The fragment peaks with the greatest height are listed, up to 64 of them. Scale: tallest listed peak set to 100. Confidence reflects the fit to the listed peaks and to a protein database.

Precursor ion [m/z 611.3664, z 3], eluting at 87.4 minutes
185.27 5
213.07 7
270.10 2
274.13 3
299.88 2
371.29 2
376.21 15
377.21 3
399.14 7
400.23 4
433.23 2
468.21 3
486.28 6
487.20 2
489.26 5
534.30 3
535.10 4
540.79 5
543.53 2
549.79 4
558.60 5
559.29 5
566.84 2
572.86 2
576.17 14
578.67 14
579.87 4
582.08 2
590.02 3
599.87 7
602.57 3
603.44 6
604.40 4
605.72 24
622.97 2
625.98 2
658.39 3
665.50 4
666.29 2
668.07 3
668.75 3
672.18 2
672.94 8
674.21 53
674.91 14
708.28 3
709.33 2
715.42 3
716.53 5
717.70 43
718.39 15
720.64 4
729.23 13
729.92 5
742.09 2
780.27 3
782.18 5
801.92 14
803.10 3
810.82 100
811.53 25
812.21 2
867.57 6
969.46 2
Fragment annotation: 376.21 is y1 +K[TMT6plex]; 489.26 is y2 +L; 603.44 is y3 +N; 716.53 is y4 +L; 576.17 is y8^2; 674.21 is y10^2 +PV; 717.70 is y11^2 +S; 810.82 is y13^2 +GE; 578.67 is y14^3 +L; 213.07 is b2 +VL; 270.10 is b3 +G; 399.14 is b4 +E; 486.28 is b5 +S; 729.23 is b14^2; 468.21 is b5-H2O; 801.92 is y13-NH3^2 or y13-H2O^2; 377.21 is y1+i; 487.20 is b5+i
Call: VLGESPVPHTVLNLK[TMT6plex]
Confidence: secure
Molecular formula: C81[13C]4H143N20[15N]O23; Precursor mass error: +0.2 ppm; Matched intensity: 58%; Backbone bonds with an ion: 10 of 14; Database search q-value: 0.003; Source protein: Isoform 6 of Agrin (AGRN, O00468-6); Position in protein: 1746-1760; Organism: Homo sapiens

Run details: Source species: Homo sapiens. Proteolysis: trypsin. The mass spectrometer used was Orbitrap Fusion, with CID as the fragmentation method. Fragments were measured at unit resolution, so match them within 0.5 m/z.